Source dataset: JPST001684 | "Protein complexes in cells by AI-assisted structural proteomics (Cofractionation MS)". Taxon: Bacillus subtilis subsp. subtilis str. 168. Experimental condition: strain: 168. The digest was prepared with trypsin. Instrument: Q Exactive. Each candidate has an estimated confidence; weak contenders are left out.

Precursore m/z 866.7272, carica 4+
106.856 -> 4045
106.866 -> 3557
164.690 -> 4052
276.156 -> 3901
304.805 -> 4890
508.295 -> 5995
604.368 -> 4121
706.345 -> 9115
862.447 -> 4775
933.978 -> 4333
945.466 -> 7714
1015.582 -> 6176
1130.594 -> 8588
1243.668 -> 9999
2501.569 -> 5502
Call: KSDIPLLTQHFLSNSGQQLLIDPSVFPVLEK
Posterior probability: 60%
Marked peaks: 276.156 [y2], 1015.582 [y9], 508.295 [y9++], 1130.594 [y10], 1243.668 [y11], 933.978 [b17++]